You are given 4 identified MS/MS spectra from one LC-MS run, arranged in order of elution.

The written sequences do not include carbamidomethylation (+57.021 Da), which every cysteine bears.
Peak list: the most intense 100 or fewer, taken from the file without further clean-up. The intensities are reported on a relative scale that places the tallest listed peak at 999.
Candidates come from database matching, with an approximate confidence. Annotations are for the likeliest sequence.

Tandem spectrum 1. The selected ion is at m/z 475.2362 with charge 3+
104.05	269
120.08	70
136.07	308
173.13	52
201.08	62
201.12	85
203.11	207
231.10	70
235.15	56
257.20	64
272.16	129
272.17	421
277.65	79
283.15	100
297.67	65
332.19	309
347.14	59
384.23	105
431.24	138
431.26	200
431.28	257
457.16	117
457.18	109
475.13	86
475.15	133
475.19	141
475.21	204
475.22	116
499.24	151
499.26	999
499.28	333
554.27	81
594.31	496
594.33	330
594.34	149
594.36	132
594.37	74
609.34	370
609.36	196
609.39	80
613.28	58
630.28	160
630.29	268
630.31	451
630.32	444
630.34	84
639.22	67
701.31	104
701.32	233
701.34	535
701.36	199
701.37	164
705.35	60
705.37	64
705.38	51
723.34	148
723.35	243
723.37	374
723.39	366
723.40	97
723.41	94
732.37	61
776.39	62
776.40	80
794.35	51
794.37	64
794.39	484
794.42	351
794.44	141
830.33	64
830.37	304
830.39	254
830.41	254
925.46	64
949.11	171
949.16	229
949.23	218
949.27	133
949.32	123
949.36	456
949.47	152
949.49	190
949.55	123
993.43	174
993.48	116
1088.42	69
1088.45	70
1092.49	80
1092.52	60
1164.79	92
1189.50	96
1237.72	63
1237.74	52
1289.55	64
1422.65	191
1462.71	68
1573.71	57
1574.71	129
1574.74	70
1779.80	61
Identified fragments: 499.26 is b4 | 701.34 is b6 | 794.39 is y7 | 630.31 is b5 | 723.37 is y6 | 594.33 is y5 | 332.19 is y3 | 136.07 is immonium Y | 104.05 is immonium M | 630.29 is b11-18^2+ | 830.39 is b7 | 431.26 is y4 | 993.43 is b8 | 384.23 is b3 | 297.67 is y5^2+ | 705.37 is y6-18 | 925.46 is y8 | 776.39 is y7-18 | 1092.52 is b9 | 613.28 is b5-17
Putative IDs:
#1 RVQDMAEYVGQK: 99%
Modified residues: none; Chemical formula: C60H98N18O20S; From protein: Oleosin (LOC107926388, A0A1U8LH53); Species: Gossypium hirsutum; Precursor neutral mass: 1422.687 Da

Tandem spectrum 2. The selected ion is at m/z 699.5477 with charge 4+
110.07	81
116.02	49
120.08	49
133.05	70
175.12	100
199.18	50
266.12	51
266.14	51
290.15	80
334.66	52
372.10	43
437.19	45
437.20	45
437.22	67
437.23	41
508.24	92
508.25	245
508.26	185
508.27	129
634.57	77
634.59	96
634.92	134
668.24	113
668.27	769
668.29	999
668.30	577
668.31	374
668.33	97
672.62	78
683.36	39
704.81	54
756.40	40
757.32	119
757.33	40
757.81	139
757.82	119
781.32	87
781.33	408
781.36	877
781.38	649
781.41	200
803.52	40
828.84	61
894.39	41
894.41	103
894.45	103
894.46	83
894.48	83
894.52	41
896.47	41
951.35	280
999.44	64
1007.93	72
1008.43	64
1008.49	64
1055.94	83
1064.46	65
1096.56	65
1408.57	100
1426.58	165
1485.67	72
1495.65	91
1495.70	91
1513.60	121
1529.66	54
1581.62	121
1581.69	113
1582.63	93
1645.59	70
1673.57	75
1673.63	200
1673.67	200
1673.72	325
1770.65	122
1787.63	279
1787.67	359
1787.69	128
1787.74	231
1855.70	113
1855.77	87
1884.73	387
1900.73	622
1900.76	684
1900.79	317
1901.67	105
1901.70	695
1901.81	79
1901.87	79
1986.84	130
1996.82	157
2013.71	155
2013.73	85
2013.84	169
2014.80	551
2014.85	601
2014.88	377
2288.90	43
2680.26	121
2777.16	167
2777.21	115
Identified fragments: 668.29 is y5 | 1901.70 is b16 | 781.38 is y6 | 2014.80 is b17 | 1884.73 is b16-17 | 951.35 is b16^2+ | 508.25 is y4 | 1673.63 is b14 | 1426.58 is b12 | 1996.82 is b17-18 | 1787.69 is b15 | 1770.65 is b15-17 | 1513.60 is b13 | 757.82 is b13^2+ isotope | 757.32 is b13^2+ | 894.45 is y7 | 1408.57 is b12-18 | 175.12 is y1 | 1055.94 is b18-17^2+ | 110.07 is immonium H | 290.15 is y2 | 634.57 is b16^3+ | 1007.93 is b17^2+ | 437.22 is y3 | 1064.46 is b18^2+ | 1008.43 is b17^2+ isotope | 1008.49 is y8 | 266.12 is b2 | 120.08 is immonium F
Putative IDs:
#1 HQEEEEQGRESSSCNNLLCAFDR: 98%
Modified residues: only the fixed ones; Chemical formula: C110H171N37O45S2; Precursor neutral mass: 2794.162 Da

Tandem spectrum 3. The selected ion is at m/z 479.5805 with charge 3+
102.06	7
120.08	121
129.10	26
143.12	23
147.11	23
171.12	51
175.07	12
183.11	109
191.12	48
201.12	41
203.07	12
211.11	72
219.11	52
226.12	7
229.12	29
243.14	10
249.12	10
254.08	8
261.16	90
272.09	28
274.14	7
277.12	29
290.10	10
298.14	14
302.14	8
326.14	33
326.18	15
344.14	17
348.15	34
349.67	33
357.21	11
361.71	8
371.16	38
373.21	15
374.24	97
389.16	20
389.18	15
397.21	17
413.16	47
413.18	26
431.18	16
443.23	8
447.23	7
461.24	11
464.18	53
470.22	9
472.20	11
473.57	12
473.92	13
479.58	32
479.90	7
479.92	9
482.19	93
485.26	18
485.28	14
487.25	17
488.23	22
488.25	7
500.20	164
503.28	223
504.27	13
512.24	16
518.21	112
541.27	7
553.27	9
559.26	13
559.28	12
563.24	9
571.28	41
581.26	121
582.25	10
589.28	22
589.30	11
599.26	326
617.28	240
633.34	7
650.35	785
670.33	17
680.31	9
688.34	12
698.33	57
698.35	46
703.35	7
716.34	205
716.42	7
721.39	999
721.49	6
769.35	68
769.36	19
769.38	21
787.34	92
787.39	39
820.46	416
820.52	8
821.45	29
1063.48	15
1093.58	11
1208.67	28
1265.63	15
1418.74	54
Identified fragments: 721.39 is y6 | 650.35 is y5 | 820.46 is y7 | 599.26 is b6-18 | 617.28 is b6 | 503.28 is y4 | 716.34 is b7 | 500.20 is b5-18 | 120.08 is immonium F | 518.21 is b5 | 374.24 is y3 | 261.16 is y2 | 211.11 is b2-18 | 698.33 is b7-18 | 219.11 is AF internal | 191.12 is AF-28 internal | 413.16 is b4-18 | 201.12 is a2 | 787.39 is b8 | 348.15 is AFE internal | 326.14 is b3-18 | 479.58 is p^3+ | 229.12 is b2 | 277.12 is FE internal | 272.09 is DSS-18 internal | 129.10 is y1-18 | 147.11 is y1 | 769.36 is b8-18 | 344.14 is b3 | 431.18 is b4 | 1063.48 is b10 | 485.28 is y4-18 | 473.57 is p-18^3+ | 203.07 is DS internal | 175.07 is SS internal | 1093.58 is y10 | 357.21 is y3-17 | 461.24 is AFEI internal | 249.12 is FE-28 internal | 290.10 is DSS internal | 243.14 is y4-18^2+ | 479.92 is p^3+ isotope | 302.14 is VDS internal | 102.06 is a1 | 274.14 is SSV internal | 447.23 is VAFE internal
Putative IDs:
#1 EVDSSVVAFEINK: 99%
Modified residues: none; Chemical formula: C63H101N15O23; Precursor neutral mass: 1435.720 Da

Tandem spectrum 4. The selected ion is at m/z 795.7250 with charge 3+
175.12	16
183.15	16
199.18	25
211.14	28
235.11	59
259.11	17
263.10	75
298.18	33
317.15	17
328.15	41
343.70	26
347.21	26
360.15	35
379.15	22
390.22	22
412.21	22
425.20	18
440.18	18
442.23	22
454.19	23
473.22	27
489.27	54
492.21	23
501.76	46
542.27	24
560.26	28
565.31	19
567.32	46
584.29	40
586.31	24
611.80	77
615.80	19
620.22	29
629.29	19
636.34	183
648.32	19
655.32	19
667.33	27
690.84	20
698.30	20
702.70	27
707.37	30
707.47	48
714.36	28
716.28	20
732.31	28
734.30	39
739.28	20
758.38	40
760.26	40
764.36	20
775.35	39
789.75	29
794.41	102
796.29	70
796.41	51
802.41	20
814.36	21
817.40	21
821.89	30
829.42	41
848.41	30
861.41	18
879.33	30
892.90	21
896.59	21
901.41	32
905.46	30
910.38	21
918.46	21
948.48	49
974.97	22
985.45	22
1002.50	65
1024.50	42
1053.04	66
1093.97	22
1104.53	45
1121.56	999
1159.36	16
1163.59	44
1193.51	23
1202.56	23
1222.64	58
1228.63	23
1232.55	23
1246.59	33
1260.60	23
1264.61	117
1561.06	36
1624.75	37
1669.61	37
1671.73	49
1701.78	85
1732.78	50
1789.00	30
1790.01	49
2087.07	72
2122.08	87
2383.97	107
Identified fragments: 1121.56 is y10 | 636.34 is y5 | 1264.61 is b12 | 611.80 is y11^2+ | 263.10 is b2 | 1053.04 is y20-18^2+ | 235.11 is a2 | 489.27 is y4 | 1732.78 is b17-17 | 948.48 is b9 | 1104.53 is y10-17 | 1024.50 is y9 | 829.42 is b8-18 | 360.15 is b3 | 1246.59 is b12-18 | 298.18 is PLS internal | 707.37 is y6 | 667.33 is y12-17^2+ | 817.40 is y15-18^2+ | 629.29 is b6-18 | 861.41 is y16-17^2+ | 175.12 is y1
Putative IDs:
#1 DFPLSSSLTSQTPETSAFVNTR: 90%
Modified residues: none; Chemical formula: C103H161N27O38; Precursor neutral mass: 2384.153 Da

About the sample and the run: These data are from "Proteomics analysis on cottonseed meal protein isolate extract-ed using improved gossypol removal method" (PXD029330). The biological material was derived from Gossypium hirsutum. The study developed an alkaline extraction with an acidified ethanol gossypol-removal step to make a cottonseed meal protein isolate fit for human food. Label-free shotgun proteomics compared the isolate before and after gossypol removal, with three biological replicates each. Digestibility fractions from an in vitro pepsin and trypsin/chymotrypsin assay were also profiled. Sample conditions: material: cottonseed meal protein isolate; treatment: gossypol removal (phosphoric acid in ethanol). Proteins were digested with trypsin. Analysis was carried out on TripleTOF 6600.